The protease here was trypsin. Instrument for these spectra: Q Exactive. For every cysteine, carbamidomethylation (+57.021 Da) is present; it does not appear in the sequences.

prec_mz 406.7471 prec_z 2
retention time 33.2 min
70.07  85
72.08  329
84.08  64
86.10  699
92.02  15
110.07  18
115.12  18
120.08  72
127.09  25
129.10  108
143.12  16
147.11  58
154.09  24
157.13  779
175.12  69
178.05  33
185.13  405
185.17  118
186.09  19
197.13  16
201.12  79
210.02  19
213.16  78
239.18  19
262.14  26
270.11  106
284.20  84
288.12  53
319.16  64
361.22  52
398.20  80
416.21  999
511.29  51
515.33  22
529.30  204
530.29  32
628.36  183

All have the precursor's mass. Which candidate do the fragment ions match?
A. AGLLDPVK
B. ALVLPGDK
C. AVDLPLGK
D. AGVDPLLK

B, i.e. ALVLPGDK.

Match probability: 99%
Fragment matches: 416.21 -> y4, 157.13 -> a2, 86.10 -> imm L/I, 185.13 -> b2, 72.08 -> imm V, 529.30 -> y5, 628.36 -> y6, 185.17 -> internal-LV-CO, 129.10 -> y1-H2O, 270.11 -> internal-PGD, 70.07 -> imm P, 284.20 -> b3, 398.20 -> y4-H2O, 213.16 -> internal-LV, 319.16 -> y3, 84.08 -> imm K-NH3, 147.11 -> y1, 511.29 -> y5-H2O, 262.14 -> y2